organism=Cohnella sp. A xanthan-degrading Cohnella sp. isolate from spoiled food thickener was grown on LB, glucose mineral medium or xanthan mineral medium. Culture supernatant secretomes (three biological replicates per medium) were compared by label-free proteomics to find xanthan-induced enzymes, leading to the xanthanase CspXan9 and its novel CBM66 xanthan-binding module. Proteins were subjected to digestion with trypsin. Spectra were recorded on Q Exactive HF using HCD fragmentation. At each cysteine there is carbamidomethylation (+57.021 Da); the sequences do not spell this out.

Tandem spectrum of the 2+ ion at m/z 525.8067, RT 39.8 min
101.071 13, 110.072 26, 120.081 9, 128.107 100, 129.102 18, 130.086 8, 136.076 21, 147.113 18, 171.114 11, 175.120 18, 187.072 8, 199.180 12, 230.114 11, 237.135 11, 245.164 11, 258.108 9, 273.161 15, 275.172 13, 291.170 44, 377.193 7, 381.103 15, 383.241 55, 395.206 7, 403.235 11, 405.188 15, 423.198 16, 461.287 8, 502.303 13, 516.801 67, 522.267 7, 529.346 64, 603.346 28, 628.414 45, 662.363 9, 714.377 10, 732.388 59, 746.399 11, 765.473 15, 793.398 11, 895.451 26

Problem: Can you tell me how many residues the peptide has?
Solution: 10 residues in total.

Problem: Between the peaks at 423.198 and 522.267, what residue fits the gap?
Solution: Difference 99.069, in line with valine (V) (residue mass 99.068).

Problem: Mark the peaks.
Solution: 110.07 [H immonium], 171.11 [GL internal], 175.12 [y1], 187.07 [b2], 237.14 [VH internal], 383.24 [y7^2], 395.21 [a4], 403.24 [b8^2], 405.19 [b4-18], 423.20 [b4], 461.29 [y9^2], 516.80 [precursor-18^2], 522.27 [b5], 529.35 [y5], 628.41 [y6], 765.47 [y7]

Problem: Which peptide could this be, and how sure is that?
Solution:
1. EGVHVGLIAR (confident)

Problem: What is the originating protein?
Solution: 3-ketoacyl-ACP reductase (KB449_29250, A0ABT6TQE2, Cohnella hashimotonis), residues 30 to 39.

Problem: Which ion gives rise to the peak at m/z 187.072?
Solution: m/z 187.072 corresponds to b2, i.e. the first 2 residues (EG), charge 1+.